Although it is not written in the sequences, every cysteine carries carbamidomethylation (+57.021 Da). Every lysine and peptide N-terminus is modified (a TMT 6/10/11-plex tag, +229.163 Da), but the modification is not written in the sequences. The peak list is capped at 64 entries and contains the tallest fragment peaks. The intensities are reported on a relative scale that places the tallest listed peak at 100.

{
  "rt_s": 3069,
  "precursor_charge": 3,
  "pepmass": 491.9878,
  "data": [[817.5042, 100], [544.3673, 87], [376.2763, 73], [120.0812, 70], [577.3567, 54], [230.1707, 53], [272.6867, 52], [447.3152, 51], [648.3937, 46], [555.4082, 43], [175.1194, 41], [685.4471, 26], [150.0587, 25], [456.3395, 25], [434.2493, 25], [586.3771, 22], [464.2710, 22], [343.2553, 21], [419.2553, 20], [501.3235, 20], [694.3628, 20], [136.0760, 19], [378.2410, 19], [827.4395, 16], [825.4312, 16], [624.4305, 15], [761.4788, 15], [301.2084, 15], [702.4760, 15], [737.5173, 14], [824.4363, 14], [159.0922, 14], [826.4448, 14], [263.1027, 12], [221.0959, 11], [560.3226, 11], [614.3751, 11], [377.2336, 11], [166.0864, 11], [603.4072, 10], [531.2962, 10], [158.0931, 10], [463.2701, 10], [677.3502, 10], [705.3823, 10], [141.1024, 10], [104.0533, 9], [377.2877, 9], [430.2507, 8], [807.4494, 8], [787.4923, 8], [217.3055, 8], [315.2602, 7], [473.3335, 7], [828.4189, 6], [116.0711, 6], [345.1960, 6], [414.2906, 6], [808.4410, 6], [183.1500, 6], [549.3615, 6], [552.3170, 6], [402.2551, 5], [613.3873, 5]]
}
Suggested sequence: ILVFDIPAK (confidence 99%)
Mods: only the fixed ones
Molecular formula: C66[13C]8H122N12[15N]2O16
Monoisotopic mass: 1472.9372 Da
Precursor mass error: +2.9 ppm
Matched intensity: 45%
Backbone bonds with an ion: 8 of 8
Protein's organism: Rattus norvegicus
Ion assignments: {"imm(F)": 120.0812, "tag ion": 230.1707, "int FD": 263.1027, "y3++": 272.6867, "a1": 315.2602, "b1": 343.2553, "y1": 376.2763, "y2": 447.3152, "b2": 456.3395, "y3": 544.3673, "b3": 555.4082, "b4": 702.4760, "b5": 817.5042}

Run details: Source species: Rattus norvegicus. Sample details: material: adenohypophysis; multiplexed conditions: negative control and GnRH (gonadorelin) treated. Protease for the digest: trypsin. Tandem mass spectra were obtained on Q Exactive HF by means of HCD fragmentation.